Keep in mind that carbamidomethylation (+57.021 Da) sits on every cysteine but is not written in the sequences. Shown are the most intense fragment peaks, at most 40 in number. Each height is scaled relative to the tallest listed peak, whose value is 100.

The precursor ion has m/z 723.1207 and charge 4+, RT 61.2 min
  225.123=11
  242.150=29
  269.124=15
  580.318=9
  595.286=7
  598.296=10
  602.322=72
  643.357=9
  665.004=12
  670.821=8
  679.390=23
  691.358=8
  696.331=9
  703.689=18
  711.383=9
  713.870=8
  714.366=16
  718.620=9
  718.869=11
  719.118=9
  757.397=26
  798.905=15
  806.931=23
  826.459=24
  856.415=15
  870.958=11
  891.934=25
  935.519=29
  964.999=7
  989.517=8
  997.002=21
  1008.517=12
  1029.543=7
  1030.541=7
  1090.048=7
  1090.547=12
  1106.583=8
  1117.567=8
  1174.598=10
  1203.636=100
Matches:
- [Delta:H(2)C(2)]-LGYTHLYSSTQVSVRPLQHTQYER: 35%
Observed mass: 2888.454 Da
Explained peaks:
- y4, 595.29
- b5, 598.30
- y5, 696.33
- b6, 711.38
- precursor-H2O++++, 718.62
- precursor-NH3++++, 718.87
- precursor-NH3++++ iso1, 719.12
- y12++, 757.40
- y13++, 806.93
- y14++, 870.96
- y17++, 1008.52
- y18++, 1090.05
- y18++ iso1, 1090.55

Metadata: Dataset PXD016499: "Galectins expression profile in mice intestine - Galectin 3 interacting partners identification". The sample was prepared from Mus musculus. Sample details: strain: C57BL/6; material: jejunum enterocytes. The digestion used trypsin. Note that fragmentation was by HCD.